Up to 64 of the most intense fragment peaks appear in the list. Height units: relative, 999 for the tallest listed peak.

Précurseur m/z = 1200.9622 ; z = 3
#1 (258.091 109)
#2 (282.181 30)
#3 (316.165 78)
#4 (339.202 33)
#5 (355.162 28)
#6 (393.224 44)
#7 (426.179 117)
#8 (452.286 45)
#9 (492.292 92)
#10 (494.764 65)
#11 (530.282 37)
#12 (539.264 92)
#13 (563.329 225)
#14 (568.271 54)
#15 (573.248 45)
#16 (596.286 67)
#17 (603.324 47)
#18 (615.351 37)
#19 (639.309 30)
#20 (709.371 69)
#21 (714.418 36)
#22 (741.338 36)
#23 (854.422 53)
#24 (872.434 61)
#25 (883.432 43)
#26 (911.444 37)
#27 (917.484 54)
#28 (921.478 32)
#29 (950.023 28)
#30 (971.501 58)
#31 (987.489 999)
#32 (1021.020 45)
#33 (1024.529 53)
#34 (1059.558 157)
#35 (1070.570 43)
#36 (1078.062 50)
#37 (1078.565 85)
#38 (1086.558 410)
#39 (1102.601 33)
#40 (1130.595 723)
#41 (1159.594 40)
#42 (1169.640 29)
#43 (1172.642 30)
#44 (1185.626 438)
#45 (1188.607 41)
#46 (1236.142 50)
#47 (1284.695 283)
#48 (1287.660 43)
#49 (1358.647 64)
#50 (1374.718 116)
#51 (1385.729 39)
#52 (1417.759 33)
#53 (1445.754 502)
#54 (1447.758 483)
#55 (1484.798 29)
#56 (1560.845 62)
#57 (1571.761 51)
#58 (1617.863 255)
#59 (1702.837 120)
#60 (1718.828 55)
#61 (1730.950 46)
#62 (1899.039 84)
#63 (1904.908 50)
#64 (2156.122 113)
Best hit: HAALVAPEQAAAPFAPC(cam)PALGLYVVVPSAEWIER
Probability correct: 0.99
PTMs: carbamidomethylation on C17
Error: +1.4 ppm
Cleavages seen: 19 of 33
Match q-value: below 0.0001
Protein: Thiamine monophosphate synthase (thiE, Q0KF30)
Protein positions: 152-185
Identified fragments: internal PC(cam) 258.09 | internal PAL 282.18 | internal APF 316.17 | internal PALG 339.20 | internal PEQ 355.16 | b4 393.22 | internal APC(cam)P 426.18 | internal PALGL 452.29 | b5 492.29 | b10 2+ 494.76 | b11 2+ 530.28 | internal PC(cam)PAL 539.26 | b6 563.33 | internal PEQAAA 568.27 | internal PFAPC(cam) 573.25 | internal PC(cam)PALG 596.29 | y4 603.32 | internal PALGLY 615.35 | y7-H2O 872.43 | b9 917.48 | y17 2+ 950.02 | b10-NH3 971.50 | y8 987.49 | b21 2+ 1021.02 | b11 1059.56 | y19 2+ 1078.57 | y9 1086.56 | a12 1102.60 | b12 1130.60 | y10 1185.63 | y22 2+ 1236.14 | y11 1284.70 | b14 1374.72 | a15 1417.76 | b15 1445.75 | y12 1447.76 | y13 1560.85 | y14 1617.86 | b17 1702.84 | y15 1730.95 | y17 1899.04 | y19 2156.12

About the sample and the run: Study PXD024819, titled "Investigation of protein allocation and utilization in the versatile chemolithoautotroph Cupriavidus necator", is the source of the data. Sample organism: Cupriavidus necator H16. Conditions of this sample: strain: H16 (DSM 428); genome: GCA_000009285.2; material: whole cells; setting: chemostat steady state; medium: minimal medium, ammonium limitation (fructose carbon source); dilution rate: 0.25 per hour. The peptides come from proteins digested with trypsin. Fragmentation was carried out by HCD, with Q Exactive HF as the instrument.